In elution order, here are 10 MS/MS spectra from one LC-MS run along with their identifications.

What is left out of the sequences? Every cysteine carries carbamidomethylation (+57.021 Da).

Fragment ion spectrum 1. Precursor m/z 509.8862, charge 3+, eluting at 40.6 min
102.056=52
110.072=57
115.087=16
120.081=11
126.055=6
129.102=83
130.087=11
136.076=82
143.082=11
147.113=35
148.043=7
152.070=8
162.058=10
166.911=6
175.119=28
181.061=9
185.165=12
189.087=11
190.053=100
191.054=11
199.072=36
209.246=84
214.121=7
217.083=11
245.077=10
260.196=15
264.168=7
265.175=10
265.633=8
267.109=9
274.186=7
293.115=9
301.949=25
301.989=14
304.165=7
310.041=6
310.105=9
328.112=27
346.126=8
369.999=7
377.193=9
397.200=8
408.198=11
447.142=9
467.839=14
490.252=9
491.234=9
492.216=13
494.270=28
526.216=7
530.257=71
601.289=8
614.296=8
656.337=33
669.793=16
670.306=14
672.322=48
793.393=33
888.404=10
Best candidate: (+42.01)-M(+15.99)DEDSVHGDSHLK
Conf.: near certain
Mass error: +3.9 ppm
Bonds covered: 6 of 12
Ion assignments:
102.056=52 = E immonium
110.072=57 = H immonium
115.087=16 = none
120.081=11 = none
126.055=6 = none
129.102=83 = y1-H2O
130.087=11 = y1-NH3
136.076=82 = none
143.082=11 = none
147.113=35 = y1
148.043=7 = none
152.070=8 = none
162.058=10 = a1
166.911=6 = none
175.119=28 = none
181.061=9 = none
185.165=12 = none
189.087=11 = none
190.053=100 = b1
191.054=11 = b1 13C
199.072=36 = none
209.246=84 = none
214.121=7 = none
217.083=11 = none
245.077=10 = none
260.196=15 = y2
264.168=7 = none
265.175=10 = none
265.633=8 = none
267.109=9 = none
274.186=7 = none
293.115=9 = none
301.949=25 = none
301.989=14 = none
304.165=7 = none
310.041=6 = none
310.105=9 = none
328.112=27 = none
346.126=8 = none
369.999=7 = none
377.193=9 = none
397.200=8 = y7^2
408.198=11 = none
447.142=9 = none
467.839=14 = none
490.252=9 = y9^2
491.234=9 = none
492.216=13 = none
494.270=28 = none
526.216=7 = none
530.257=71 = none
601.289=8 = none
614.296=8 = none
656.337=33 = y6
669.793=16 = y12^2
670.306=14 = none
672.322=48 = none
793.393=33 = y7
888.404=10 = none

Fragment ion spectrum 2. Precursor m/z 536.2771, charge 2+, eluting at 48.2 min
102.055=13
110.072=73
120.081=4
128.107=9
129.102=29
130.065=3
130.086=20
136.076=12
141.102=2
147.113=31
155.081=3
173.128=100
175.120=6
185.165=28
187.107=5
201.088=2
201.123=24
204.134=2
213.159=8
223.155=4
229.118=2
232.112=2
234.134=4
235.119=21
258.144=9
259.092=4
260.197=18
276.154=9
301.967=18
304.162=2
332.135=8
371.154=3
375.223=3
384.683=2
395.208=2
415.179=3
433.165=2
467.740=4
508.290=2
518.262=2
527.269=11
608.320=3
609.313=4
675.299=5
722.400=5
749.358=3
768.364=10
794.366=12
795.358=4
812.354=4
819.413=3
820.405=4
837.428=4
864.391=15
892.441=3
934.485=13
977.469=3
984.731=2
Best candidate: HPDGYIELK
Conf.: near certain
Mass error: -0.0 ppm
Bonds covered: 5 of 8
Ion assignments:
102.055=13 = E immonium
110.072=73 = H immonium
120.081=4 = none
128.107=9 = none
129.102=29 = y1-H2O
130.065=3 = none
130.086=20 = y1-NH3
136.076=12 = Y immonium
141.102=2 = none
147.113=31 = y1
155.081=3 = none
173.128=100 = none
175.120=6 = none
185.165=28 = none
187.107=5 = none
201.088=2 = none
201.123=24 = none
204.134=2 = none
213.159=8 = none
223.155=4 = none
229.118=2 = none
232.112=2 = none
234.134=4 = none
235.119=21 = b2
258.144=9 = none
259.092=4 = none
260.197=18 = y2
276.154=9 = none
301.967=18 = none
304.162=2 = none
332.135=8 = b3-H2O
371.154=3 = none
375.223=3 = none
384.683=2 = none
395.208=2 = none
415.179=3 = none
433.165=2 = none
467.740=4 = y8^2
508.290=2 = none
518.262=2 = none
527.269=11 = precursor-H2O^2
608.320=3 = none
609.313=4 = none
675.299=5 = internal PDGYIE
722.400=5 = y6
749.358=3 = none
768.364=10 = none
794.366=12 = none
795.358=4 = none
812.354=4 = b7
819.413=3 = y7-H2O
820.405=4 = y7-NH3
837.428=4 = y7
864.391=15 = none
892.441=3 = none
934.485=13 = y8
977.469=3 = none
984.731=2 = none

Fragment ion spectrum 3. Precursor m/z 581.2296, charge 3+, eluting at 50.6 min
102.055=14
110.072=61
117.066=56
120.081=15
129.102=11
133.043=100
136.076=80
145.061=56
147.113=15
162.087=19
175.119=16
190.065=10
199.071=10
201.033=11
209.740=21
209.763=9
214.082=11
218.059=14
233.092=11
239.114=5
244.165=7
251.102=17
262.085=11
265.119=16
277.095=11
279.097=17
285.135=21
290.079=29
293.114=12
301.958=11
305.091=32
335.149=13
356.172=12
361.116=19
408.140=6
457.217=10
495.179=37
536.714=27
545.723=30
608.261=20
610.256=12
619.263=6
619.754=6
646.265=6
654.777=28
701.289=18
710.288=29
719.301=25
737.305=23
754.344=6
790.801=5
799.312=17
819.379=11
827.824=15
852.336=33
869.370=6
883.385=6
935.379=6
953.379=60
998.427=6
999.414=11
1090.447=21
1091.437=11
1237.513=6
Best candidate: SGCEAFHTDELCCR
Conf.: near certain
Mass error: +0.9 ppm
Bonds covered: 13 of 13
Ion assignments:
102.055=14 = E immonium
110.072=61 = H immonium
117.066=56 = a2
120.081=15 = F immonium
129.102=11 = none
133.043=100 = C(cam) immonium
136.076=80 = none
145.061=56 = b2
147.113=15 = none
162.087=19 = none
175.119=16 = y1
190.065=10 = internal GC-CO
199.071=10 = none
201.033=11 = none
209.740=21 = none
209.763=9 = none
214.082=11 = none
218.059=14 = internal GC
233.092=11 = none
239.114=5 = internal HT
244.165=7 = none
251.102=17 = none
262.085=11 = internal CE-CO
265.119=16 = none
277.095=11 = a3
279.097=17 = none
285.135=21 = internal FH
290.079=29 = internal CE
293.114=12 = none
301.958=11 = none
305.091=32 = b3
335.149=13 = y2
356.172=12 = internal AFH
361.116=19 = internal CEA
408.140=6 = none
457.217=10 = internal AFHT
495.179=37 = y3
536.714=27 = y8-H2O^2
545.723=30 = y8^2
608.261=20 = y4
610.256=12 = y9-H2O^2
619.263=6 = y9^2
619.754=6 = none
646.265=6 = y10-NH3^2
654.777=28 = y10^2
701.289=18 = none
710.288=29 = y11-H2O^2
719.301=25 = y11^2
737.305=23 = y5
754.344=6 = none
790.801=5 = y12-NH3^2
799.312=17 = y12^2
819.379=11 = none
827.824=15 = y13^2
852.336=33 = y6
869.370=6 = none
883.385=6 = none
935.379=6 = y7-H2O
953.379=60 = y7
998.427=6 = none
999.414=11 = none
1090.447=21 = y8
1091.437=11 = none
1237.513=6 = y9

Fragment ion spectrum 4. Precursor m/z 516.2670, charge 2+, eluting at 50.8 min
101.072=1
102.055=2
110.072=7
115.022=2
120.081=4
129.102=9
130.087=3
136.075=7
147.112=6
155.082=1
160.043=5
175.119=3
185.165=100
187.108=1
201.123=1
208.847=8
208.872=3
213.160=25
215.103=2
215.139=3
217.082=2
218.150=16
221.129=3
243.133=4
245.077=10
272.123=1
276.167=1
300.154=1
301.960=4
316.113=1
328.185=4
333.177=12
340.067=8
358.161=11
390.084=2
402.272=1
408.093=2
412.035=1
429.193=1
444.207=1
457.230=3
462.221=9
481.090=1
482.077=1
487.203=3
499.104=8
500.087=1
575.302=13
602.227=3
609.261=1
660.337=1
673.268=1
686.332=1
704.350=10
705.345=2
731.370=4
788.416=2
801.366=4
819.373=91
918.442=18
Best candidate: LVDELEDAK
Conf.: near certain
Mass error: +1.2 ppm
Bonds covered: 8 of 8
Ion assignments:
101.072=1 = none
102.055=2 = E immonium
110.072=7 = none
115.022=2 = none
120.081=4 = none
129.102=9 = y1-H2O
130.087=3 = y1-NH3
136.075=7 = none
147.112=6 = y1
155.082=1 = none
160.043=5 = none
175.119=3 = none
185.165=100 = a2
187.108=1 = internal VD-CO
201.123=1 = y2-NH3
208.847=8 = none
208.872=3 = none
213.160=25 = b2
215.103=2 = internal VD
215.139=3 = internal EL-CO
217.082=2 = internal DE-CO
218.150=16 = y2
221.129=3 = none
243.133=4 = internal EL
245.077=10 = internal DE
272.123=1 = none
276.167=1 = none
300.154=1 = none
301.960=4 = none
316.113=1 = internal EDA
328.185=4 = b3
333.177=12 = y3
340.067=8 = none
358.161=11 = internal DEL
390.084=2 = none
402.272=1 = none
408.093=2 = none
412.035=1 = none
429.193=1 = none
444.207=1 = y4-H2O
457.230=3 = b4
462.221=9 = y4
481.090=1 = none
482.077=1 = none
487.203=3 = internal DELE
499.104=8 = none
500.087=1 = none
575.302=13 = y5
602.227=3 = none
609.261=1 = none
660.337=1 = none
673.268=1 = none
686.332=1 = y6-H2O
704.350=10 = y6
705.345=2 = none
731.370=4 = none
788.416=2 = none
801.366=4 = y7-H2O
819.373=91 = y7
918.442=18 = y8

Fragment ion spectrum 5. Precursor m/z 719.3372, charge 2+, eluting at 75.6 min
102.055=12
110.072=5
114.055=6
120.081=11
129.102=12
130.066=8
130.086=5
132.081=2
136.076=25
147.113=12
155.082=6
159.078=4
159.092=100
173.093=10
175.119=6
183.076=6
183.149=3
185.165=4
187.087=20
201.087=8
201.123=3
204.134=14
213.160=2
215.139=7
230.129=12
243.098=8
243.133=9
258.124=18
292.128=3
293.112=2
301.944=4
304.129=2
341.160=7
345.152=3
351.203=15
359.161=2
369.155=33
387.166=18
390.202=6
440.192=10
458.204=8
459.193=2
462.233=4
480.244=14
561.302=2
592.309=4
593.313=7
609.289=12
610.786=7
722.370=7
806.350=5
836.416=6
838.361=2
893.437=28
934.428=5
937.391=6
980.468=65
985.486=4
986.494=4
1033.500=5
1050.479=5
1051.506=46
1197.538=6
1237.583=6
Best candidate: EAWASGNLEEFGK
Conf.: near certain
Mass error: +1.8 ppm
Bonds covered: 11 of 12
Ion assignments:
102.055=12 = a1
110.072=5 = none
114.055=6 = none
120.081=11 = F immonium
129.102=12 = y1-H2O
130.066=8 = none
130.086=5 = y1-NH3
132.081=2 = none
136.076=25 = none
147.113=12 = y1
155.082=6 = none
159.078=4 = internal AS
159.092=100 = W immonium
173.093=10 = a2
175.119=6 = none
183.076=6 = b2-H2O
183.149=3 = none
185.165=4 = none
187.087=20 = none
201.087=8 = b2
201.123=3 = none
204.134=14 = y2
213.160=2 = none
215.139=7 = internal LE-CO
230.129=12 = internal AW-CO
243.098=8 = none
243.133=9 = internal LE
258.124=18 = internal AW
292.128=3 = none
293.112=2 = none
301.944=4 = none
304.129=2 = none
341.160=7 = none
345.152=3 = none
351.203=15 = y3
359.161=2 = none
369.155=33 = b3-H2O
387.166=18 = b3
390.202=6 = none
440.192=10 = b4-H2O
458.204=8 = b4
459.193=2 = none
462.233=4 = y4-H2O
480.244=14 = y4
561.302=2 = none
592.309=4 = none
593.313=7 = none
609.289=12 = y5
610.786=7 = y11-NH3^2
722.370=7 = y6
806.350=5 = none
836.416=6 = y7
838.361=2 = none
893.437=28 = y8
934.428=5 = none
937.391=6 = none
980.468=65 = y9
985.486=4 = none
986.494=4 = none
1033.500=5 = y10-H2O
1050.479=5 = none
1051.506=46 = y10
1197.538=6 = none
1237.583=6 = y11

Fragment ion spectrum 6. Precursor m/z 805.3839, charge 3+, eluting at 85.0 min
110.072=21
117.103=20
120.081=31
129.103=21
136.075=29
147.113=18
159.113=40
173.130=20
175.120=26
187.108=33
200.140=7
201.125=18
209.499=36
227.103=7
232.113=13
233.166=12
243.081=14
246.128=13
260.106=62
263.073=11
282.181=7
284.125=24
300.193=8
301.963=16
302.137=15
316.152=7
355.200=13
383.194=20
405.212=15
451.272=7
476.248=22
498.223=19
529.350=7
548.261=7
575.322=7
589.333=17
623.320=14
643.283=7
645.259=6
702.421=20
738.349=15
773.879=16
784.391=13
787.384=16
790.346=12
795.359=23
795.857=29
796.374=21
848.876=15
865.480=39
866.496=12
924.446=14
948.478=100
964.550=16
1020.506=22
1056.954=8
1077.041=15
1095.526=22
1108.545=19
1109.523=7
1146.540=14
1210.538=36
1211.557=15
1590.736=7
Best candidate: DRPAFEADDQSAM(+15.99)VYLLATER
Conf.: very likely
Mass error: +3.3 ppm
Bonds covered: 8 of 20
Protein: Xyloglucan 6-xylosyltransferase 1 (XXT1, Q9LZJ3)
Taxon: Arabidopsis thaliana
Ion assignments:
110.072=21 = none
117.103=20 = none
120.081=31 = F immonium
129.103=21 = none
136.075=29 = Y immonium
147.113=18 = none
159.113=40 = none
173.130=20 = none
175.120=26 = y1
187.108=33 = none
200.140=7 = none
201.125=18 = none
209.499=36 = none
227.103=7 = none
232.113=13 = none
233.166=12 = none
243.081=14 = none
246.128=13 = none
260.106=62 = none
263.073=11 = none
282.181=7 = none
284.125=24 = none
300.193=8 = none
301.963=16 = none
302.137=15 = none
316.152=7 = none
355.200=13 = none
383.194=20 = none
405.212=15 = y3
451.272=7 = none
476.248=22 = y4
498.223=19 = none
529.350=7 = none
548.261=7 = none
575.322=7 = none
589.333=17 = y5
623.320=14 = none
643.283=7 = b12-H2O^2
645.259=6 = none
702.421=20 = y6
738.349=15 = none
773.879=16 = none
784.391=13 = none
787.384=16 = b7
790.346=12 = none
795.359=23 = none
795.857=29 = none
796.374=21 = none
848.876=15 = none
865.480=39 = y7
866.496=12 = none
924.446=14 = none
948.478=100 = none
964.550=16 = y8
1020.506=22 = none
1056.954=8 = none
1077.041=15 = none
1095.526=22 = none
1108.545=19 = none
1109.523=7 = none
1146.540=14 = none
1210.538=36 = none
1211.557=15 = none
1590.736=7 = none

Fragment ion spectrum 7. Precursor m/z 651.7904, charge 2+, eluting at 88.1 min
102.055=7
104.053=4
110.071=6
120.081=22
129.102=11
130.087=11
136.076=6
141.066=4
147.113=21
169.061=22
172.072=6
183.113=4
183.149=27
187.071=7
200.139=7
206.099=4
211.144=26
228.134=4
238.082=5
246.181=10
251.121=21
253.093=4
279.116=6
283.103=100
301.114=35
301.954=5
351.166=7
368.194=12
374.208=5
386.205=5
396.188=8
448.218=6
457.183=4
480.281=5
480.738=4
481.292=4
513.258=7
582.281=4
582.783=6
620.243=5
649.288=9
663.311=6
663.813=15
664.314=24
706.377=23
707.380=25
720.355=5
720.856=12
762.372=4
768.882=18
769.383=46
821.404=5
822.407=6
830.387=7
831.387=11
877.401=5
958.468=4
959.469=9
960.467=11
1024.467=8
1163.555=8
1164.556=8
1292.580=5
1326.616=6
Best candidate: MFFDLPM(+15.99)EEK
Conf.: very likely
Mass error: -0.7 ppm
Bonds covered: 5 of 9
Ion assignments:
102.055=7 = E immonium
104.053=4 = M immonium
110.071=6 = none
120.081=22 = F immonium
129.102=11 = y1-H2O
130.087=11 = y1-NH3
136.076=6 = none
141.066=4 = none
147.113=21 = y1
169.061=22 = none
172.072=6 = none
183.113=4 = none
183.149=27 = none
187.071=7 = none
200.139=7 = none
206.099=4 = none
211.144=26 = none
228.134=4 = none
238.082=5 = none
246.181=10 = none
251.121=21 = a2
253.093=4 = none
279.116=6 = b2
283.103=100 = none
301.114=35 = none
301.954=5 = none
351.166=7 = none
368.194=12 = none
374.208=5 = none
386.205=5 = none
396.188=8 = none
448.218=6 = none
457.183=4 = none
480.281=5 = none
480.738=4 = none
481.292=4 = none
513.258=7 = none
582.281=4 = none
582.783=6 = none
620.243=5 = none
649.288=9 = y5
663.311=6 = none
663.813=15 = none
664.314=24 = none
706.377=23 = none
707.380=25 = none
720.355=5 = none
720.856=12 = none
762.372=4 = y6
768.882=18 = none
769.383=46 = none
821.404=5 = none
822.407=6 = none
830.387=7 = none
831.387=11 = none
877.401=5 = y7
958.468=4 = none
959.469=9 = none
960.467=11 = y8-CH4SO
1024.467=8 = y8
1163.555=8 = none
1164.556=8 = none
1292.580=5 = none
1326.616=6 = none
Apparently also in the isolation window: EGNLPLYGFHDPESFVK, 3+, precursor 650.32. Ions: b2 (187.071); y2 (246.181); b3 (301.114); y4 (480.281); y6 (706.377); y7 (821.404); y8 (958.468)

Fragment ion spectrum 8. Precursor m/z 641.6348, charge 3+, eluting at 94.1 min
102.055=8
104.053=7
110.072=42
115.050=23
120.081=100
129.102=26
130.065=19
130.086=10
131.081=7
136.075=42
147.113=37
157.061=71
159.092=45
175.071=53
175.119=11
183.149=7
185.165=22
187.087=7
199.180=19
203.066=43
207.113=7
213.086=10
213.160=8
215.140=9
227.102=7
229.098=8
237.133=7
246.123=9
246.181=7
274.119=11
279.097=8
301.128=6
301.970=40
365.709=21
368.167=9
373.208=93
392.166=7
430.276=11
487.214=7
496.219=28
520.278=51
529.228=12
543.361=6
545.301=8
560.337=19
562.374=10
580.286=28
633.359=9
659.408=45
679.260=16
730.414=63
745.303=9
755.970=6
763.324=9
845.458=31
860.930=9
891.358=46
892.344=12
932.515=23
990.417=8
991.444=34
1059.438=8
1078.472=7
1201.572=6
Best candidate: SDPMYHSFIDPIFPEK
Conf.: very likely
Mass error: -4.9 ppm
Bonds covered: 7 of 15
Ion assignments:
102.055=8 = E immonium
104.053=7 = M immonium
110.072=42 = H immonium
115.050=23 = none
120.081=100 = F immonium
129.102=26 = y1-H2O
130.065=19 = none
130.086=10 = y1-NH3
131.081=7 = none
136.075=42 = Y immonium
147.113=37 = y1
157.061=71 = none
159.092=45 = none
175.071=53 = a2
175.119=11 = none
183.149=7 = none
185.165=22 = none
187.087=7 = none
199.180=19 = none
203.066=43 = b2
207.113=7 = none
213.086=10 = internal DP
213.160=8 = none
215.140=9 = none
227.102=7 = internal PE
229.098=8 = none
237.133=7 = none
246.123=9 = none
246.181=7 = none
274.119=11 = none
279.097=8 = none
301.128=6 = internal YH
301.970=40 = none
365.709=21 = y6^2
368.167=9 = none
373.208=93 = y3
392.166=7 = internal PMY
430.276=11 = none
487.214=7 = none
496.219=28 = none
520.278=51 = y4
529.228=12 = none
543.361=6 = none
545.301=8 = none
560.337=19 = none
562.374=10 = none
580.286=28 = none
633.359=9 = y5
659.408=45 = none
679.260=16 = none
730.414=63 = y6
745.303=9 = none
755.970=6 = none
763.324=9 = internal PMYHSF
845.458=31 = none
860.930=9 = y14^2
891.358=46 = none
892.344=12 = none
932.515=23 = none
990.417=8 = none
991.444=34 = none
1059.438=8 = none
1078.472=7 = b9
1201.572=6 = none
Apparently also in the isolation window: DYRDEPDVSWVNSLVK, 3+, precursor 641.32. Ions: y2 (246.181); b2 (279.097); y5 (560.337); y6 (659.408); y8 (932.515); b8 (990.417)

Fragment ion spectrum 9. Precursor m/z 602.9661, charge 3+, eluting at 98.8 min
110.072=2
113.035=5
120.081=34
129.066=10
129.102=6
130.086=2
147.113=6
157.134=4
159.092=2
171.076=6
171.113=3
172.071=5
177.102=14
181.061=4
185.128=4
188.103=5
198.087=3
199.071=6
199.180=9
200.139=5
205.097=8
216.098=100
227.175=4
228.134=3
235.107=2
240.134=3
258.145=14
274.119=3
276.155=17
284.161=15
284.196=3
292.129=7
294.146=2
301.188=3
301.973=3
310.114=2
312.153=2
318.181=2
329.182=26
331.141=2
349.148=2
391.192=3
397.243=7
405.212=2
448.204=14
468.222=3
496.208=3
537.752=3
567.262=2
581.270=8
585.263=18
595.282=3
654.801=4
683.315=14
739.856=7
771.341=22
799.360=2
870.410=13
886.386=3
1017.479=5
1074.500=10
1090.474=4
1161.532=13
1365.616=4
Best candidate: TNILGFSGFVWHGDEK
Conf.: near certain
Mass error: +1.5 ppm
Bonds covered: 13 of 15
Ion assignments:
110.072=2 = H immonium
113.035=5 = none
120.081=34 = F immonium
129.066=10 = none
129.102=6 = y1-H2O
130.086=2 = y1-NH3
147.113=6 = y1
157.134=4 = none
159.092=2 = W immonium
171.076=6 = none
171.113=3 = internal LG
172.071=5 = none
177.102=14 = internal GF-CO
181.061=4 = none
185.128=4 = none
188.103=5 = a2
198.087=3 = b2-H2O
199.071=6 = b2-NH3
199.180=9 = internal IL-CO
200.139=5 = internal NI-CO
205.097=8 = internal GF
216.098=100 = b2
227.175=4 = internal IL
228.134=3 = internal NI
235.107=2 = internal FS
240.134=3 = none
258.145=14 = y2-H2O
274.119=3 = internal GFS-H2O
276.155=17 = y2
284.161=15 = none
284.196=3 = internal ILG
292.129=7 = internal GFS
294.146=2 = none
301.188=3 = a3
301.973=3 = none
310.114=2 = internal HGD
312.153=2 = b3-NH3
318.181=2 = internal LGF
329.182=26 = b3
331.141=2 = none
349.148=2 = internal GFSG
391.192=3 = none
397.243=7 = none
405.212=2 = internal LGFS
448.204=14 = y4
468.222=3 = none
496.208=3 = none
537.752=3 = y9^2
567.262=2 = none
581.270=8 = y10^2
585.263=18 = y5
595.282=3 = none
654.801=4 = y11^2
683.315=14 = y12^2
739.856=7 = y13^2
771.341=22 = y6
799.360=2 = none
870.410=13 = y7
886.386=3 = none
1017.479=5 = y8
1074.500=10 = y9
1090.474=4 = none
1161.532=13 = y10
1365.616=4 = y12

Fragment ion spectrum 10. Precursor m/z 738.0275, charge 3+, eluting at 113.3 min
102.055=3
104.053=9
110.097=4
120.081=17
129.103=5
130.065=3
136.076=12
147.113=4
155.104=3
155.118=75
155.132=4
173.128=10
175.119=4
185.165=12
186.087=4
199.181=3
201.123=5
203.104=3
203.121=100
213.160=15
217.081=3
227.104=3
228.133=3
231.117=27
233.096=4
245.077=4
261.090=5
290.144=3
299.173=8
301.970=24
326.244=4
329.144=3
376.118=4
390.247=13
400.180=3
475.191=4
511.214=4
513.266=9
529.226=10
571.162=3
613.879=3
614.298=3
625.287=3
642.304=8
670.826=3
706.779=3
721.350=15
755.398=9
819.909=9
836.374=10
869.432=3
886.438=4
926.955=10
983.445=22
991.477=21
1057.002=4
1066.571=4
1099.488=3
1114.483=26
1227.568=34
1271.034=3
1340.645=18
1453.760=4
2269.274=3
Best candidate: VMEDVNALILMFDSEDSRK
Conf.: near certain
Mass error: +2.5 ppm
Bonds covered: 14 of 18
Ion assignments:
102.055=3 = E immonium
104.053=9 = M immonium
110.097=4 = none
120.081=17 = F immonium
129.103=5 = y1-H2O
130.065=3 = none
136.076=12 = none
147.113=4 = y1
155.104=3 = none
155.118=75 = none
155.132=4 = none
173.128=10 = none
175.119=4 = none
185.165=12 = none
186.087=4 = internal NA
199.181=3 = none
201.123=5 = none
203.104=3 = none
203.121=100 = a2
213.160=15 = none
217.081=3 = internal SE
227.104=3 = none
228.133=3 = none
231.117=27 = b2
233.096=4 = internal ME-CO
245.077=4 = internal ED
261.090=5 = internal ME
290.144=3 = none
299.173=8 = internal NAL
301.970=24 = none
326.244=4 = none
329.144=3 = internal DVN
376.118=4 = internal MED
390.247=13 = y3
400.180=3 = internal DVNA
475.191=4 = b4
511.214=4 = none
513.266=9 = none
529.226=10 = none
571.162=3 = none
613.879=3 = none
614.298=3 = y10^2
625.287=3 = none
642.304=8 = none
670.826=3 = y11^2
706.779=3 = none
721.350=15 = y6
755.398=9 = none
819.909=9 = y14^2
836.374=10 = y7
869.432=3 = y15^2
886.438=4 = none
926.955=10 = y16^2
983.445=22 = y8
991.477=21 = y17^2
1057.002=4 = y18^2
1066.571=4 = none
1099.488=3 = none
1114.483=26 = y9
1227.568=34 = y10
1271.034=3 = none
1340.645=18 = y11
1453.760=4 = y12
2269.274=3 = none

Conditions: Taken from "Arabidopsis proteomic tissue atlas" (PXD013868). The sample was sourced from Arabidopsis thaliana. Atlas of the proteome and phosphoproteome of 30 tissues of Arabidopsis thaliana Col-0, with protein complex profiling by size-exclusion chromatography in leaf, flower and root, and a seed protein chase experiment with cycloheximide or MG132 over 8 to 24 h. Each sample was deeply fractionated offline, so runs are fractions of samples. Sample details: strain: Columbia-0; genotype: wild type. Digestion protease: trypsin. Fragmentation by HCD; spectra measured on Q Exactive HF.